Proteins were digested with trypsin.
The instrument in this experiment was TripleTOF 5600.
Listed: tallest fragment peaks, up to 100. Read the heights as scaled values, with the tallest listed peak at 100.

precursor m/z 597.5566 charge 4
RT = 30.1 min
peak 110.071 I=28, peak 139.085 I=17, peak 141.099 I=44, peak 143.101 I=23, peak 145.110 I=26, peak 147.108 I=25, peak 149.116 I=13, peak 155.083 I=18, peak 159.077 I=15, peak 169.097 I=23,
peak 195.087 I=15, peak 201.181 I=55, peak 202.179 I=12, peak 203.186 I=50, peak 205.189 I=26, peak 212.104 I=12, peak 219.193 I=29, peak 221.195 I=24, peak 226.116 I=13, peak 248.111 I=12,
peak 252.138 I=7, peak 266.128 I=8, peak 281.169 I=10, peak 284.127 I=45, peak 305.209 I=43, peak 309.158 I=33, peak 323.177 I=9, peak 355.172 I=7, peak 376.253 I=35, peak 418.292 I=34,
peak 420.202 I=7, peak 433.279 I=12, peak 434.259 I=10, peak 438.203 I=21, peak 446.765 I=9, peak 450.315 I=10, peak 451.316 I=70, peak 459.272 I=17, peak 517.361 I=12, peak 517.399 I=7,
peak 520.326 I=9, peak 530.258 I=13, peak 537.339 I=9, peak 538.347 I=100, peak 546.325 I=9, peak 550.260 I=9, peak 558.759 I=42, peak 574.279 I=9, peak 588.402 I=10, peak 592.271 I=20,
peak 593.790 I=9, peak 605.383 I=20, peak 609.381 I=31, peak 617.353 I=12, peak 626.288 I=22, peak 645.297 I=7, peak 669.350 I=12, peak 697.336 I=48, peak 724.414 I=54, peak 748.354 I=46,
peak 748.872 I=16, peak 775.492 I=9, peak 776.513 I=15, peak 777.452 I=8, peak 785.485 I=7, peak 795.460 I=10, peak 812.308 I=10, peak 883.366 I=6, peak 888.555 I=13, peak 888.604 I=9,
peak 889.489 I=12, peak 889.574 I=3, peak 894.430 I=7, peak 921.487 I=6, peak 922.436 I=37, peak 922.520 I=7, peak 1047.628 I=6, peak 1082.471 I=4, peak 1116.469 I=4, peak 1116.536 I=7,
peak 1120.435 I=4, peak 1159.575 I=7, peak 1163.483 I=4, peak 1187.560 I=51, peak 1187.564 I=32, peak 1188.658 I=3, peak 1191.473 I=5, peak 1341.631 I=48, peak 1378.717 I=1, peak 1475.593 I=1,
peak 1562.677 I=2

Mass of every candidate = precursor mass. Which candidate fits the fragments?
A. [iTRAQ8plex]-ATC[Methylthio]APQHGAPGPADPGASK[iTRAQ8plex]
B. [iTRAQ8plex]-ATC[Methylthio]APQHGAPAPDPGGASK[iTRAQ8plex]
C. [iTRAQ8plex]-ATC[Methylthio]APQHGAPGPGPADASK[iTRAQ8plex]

C, namely [iTRAQ8plex]-ATC[Methylthio]APQHGAPGPGPADASK[iTRAQ8plex].

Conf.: 99%
Peak labels: {"451.316": "y1", "538.347": "y2", "609.381": "y3", "724.414": "y4", "795.460": "y5", "376.253": "b1", "626.288": "b3", "697.336": "b4", "922.436": "b6", "530.258": "b7++", "1116.536": "b8", "558.759": "b8++", "1187.560": "b9", "1341.631": "b11", "748.354": "b13++", "777.452": "y5-H2O", "550.260": "b8-NH3++", "212.104": "GPG internal", "226.116": "GAP internal", "110.071": "immonium H"}